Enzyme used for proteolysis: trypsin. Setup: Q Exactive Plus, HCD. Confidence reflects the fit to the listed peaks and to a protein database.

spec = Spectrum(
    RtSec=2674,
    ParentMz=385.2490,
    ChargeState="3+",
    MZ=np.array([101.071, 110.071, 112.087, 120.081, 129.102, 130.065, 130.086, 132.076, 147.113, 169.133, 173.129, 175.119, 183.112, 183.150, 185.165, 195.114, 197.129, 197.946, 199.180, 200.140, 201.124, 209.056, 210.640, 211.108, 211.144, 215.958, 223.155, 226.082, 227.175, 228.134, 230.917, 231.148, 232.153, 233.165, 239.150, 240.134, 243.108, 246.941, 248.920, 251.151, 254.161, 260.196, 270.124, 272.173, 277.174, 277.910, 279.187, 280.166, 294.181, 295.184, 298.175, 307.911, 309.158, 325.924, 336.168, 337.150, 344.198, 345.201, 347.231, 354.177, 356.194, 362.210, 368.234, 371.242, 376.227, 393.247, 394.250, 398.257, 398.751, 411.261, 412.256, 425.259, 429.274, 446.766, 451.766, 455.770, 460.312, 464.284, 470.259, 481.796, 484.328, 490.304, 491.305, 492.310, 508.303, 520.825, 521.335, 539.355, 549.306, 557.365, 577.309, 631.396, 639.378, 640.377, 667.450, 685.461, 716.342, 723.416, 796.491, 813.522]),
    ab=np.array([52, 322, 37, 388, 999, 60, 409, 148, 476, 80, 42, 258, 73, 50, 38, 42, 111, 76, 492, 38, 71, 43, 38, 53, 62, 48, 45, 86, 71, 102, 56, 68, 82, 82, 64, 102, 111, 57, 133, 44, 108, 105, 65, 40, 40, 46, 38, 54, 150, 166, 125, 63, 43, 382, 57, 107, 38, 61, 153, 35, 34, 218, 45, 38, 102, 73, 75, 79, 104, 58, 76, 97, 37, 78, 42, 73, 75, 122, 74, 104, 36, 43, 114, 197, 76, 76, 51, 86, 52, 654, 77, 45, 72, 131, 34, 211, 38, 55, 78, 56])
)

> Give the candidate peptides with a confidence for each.
LLNQKPLSLK - high

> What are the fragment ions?
101.071 → immonium Q
129.102 → y1-18
130.086 → y1-17
147.113 → y1
199.180 → a2
227.175 → b2
260.196 → y2
279.187 → y5^2
280.166 → internal PLS-18
298.175 → internal PLS
347.231 → y3
356.194 → internal LNQ
398.257 → y7-18^2
398.751 → y7-17^2
411.261 → internal PLSL
455.770 → y8-17^2
460.312 → y4
464.284 → y8^2
520.825 → y9^2
539.355 → y5-18
557.365 → y5
667.450 → y6-18
685.461 → y6
796.491 → y7-17
813.522 → y7

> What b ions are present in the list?
b2.

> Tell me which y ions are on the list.
y1, y2, y3, y4, y5, y6, y7, y8 and y9.

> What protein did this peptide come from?
E3 ubiquitin-protein ligase LRSAM1 (LRSAM1, Q6UWE0), residues 555 to 564.

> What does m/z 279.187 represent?
It is y5^2 at m/z 279.187: the last 5 residues (PLSLK), charge 2+.